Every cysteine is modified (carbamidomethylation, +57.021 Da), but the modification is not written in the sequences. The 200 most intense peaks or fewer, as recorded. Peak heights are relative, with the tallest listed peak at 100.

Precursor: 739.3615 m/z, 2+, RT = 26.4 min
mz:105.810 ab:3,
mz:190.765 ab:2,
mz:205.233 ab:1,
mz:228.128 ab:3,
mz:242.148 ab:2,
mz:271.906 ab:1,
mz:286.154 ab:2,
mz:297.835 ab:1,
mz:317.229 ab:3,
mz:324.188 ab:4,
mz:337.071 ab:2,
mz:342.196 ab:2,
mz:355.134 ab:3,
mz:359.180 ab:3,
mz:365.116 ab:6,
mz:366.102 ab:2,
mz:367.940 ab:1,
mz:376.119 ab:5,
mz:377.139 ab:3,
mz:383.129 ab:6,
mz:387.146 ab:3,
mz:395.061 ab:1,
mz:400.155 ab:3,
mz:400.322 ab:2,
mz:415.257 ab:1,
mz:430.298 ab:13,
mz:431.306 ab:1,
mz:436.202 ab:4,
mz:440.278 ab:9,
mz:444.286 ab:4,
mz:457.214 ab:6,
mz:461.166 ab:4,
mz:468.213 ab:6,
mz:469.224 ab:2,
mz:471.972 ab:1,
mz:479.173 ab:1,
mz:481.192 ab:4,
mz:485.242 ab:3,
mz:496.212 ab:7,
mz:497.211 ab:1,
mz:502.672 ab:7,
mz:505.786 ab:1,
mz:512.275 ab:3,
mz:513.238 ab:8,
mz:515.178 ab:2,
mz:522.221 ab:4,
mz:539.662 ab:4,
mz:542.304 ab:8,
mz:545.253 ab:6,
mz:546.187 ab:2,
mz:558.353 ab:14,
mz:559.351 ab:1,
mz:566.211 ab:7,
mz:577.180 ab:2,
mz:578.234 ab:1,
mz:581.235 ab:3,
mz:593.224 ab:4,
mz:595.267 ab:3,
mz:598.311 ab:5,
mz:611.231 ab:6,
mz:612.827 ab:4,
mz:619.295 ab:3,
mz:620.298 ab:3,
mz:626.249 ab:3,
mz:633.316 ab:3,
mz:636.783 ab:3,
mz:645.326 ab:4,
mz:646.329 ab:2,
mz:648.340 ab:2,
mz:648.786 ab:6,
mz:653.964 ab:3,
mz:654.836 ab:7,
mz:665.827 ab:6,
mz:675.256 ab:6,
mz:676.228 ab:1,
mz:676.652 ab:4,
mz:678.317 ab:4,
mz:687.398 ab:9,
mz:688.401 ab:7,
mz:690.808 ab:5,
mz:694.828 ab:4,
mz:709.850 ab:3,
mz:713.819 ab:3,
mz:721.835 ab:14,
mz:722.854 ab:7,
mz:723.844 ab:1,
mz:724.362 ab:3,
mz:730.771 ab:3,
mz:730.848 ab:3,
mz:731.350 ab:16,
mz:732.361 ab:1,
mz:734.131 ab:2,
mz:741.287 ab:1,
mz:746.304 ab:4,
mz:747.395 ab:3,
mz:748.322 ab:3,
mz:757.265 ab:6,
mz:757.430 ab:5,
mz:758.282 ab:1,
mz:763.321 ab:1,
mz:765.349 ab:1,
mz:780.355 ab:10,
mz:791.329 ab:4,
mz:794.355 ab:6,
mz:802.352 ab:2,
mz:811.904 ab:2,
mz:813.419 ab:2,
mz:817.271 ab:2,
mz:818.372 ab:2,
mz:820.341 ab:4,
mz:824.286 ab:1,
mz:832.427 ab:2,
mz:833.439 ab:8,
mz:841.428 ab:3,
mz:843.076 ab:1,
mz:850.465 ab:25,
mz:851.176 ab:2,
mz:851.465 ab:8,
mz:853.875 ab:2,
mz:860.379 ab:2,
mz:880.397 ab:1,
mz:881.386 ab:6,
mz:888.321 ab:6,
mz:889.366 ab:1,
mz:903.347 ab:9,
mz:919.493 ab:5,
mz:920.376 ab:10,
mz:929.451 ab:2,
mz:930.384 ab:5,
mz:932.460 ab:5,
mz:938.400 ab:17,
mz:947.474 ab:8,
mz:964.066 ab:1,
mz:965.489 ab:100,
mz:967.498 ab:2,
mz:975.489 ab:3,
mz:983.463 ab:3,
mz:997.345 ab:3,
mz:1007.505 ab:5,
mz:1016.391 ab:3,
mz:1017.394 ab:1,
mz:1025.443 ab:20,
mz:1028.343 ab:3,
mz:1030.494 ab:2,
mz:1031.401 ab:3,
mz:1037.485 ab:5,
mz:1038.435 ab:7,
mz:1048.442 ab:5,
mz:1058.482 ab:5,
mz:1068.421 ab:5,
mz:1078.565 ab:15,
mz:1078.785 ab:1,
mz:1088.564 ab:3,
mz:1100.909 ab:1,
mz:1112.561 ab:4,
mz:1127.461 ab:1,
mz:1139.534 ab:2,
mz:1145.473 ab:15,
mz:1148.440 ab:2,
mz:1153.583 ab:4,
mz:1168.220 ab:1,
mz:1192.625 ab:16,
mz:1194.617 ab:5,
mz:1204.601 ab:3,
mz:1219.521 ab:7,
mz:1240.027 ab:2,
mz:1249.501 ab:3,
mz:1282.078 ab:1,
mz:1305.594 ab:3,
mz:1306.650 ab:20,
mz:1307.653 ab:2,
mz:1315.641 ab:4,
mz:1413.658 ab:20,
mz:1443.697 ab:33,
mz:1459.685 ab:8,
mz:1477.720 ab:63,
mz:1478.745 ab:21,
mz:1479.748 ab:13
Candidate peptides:
1) GNNNIDYEQLGLK	99%
Modified residues: none
Formula: C63H100N18O23
Backbone bonds with an ion: 8 of 12
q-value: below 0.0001
Taxon: Periconia digitata
Annotation:
430.30 y4
558.35 y5
687.40 y6
850.47 y7
965.49 y8
1078.57 y9
1192.63 y10
1306.65 y11
400.16 b4
513.24 b5
791.33 b7
920.38 b8
1048.44 b9
833.44 y7-17
947.47 y8-18
645.33 y11-17^2+
383.13 b4-17
496.21 b5-17
611.23 b6-17
903.35 b8-17
1031.40 b9-17
485.24 a5
730.85 prec-17^2+
1477.72 prec
497.21 b5-17 13C
559.35 y5 13C
688.40 y6 13C
851.47 y7 13C
1307.65 y11 13C

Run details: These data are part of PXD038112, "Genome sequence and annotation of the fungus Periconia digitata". This sample is of Periconia digitata origin. Sample details: strain: Y3 (CNCM I-4278); material: mycelium. Protease used: trypsin. What were the spectra measured on? timsTOF Pro.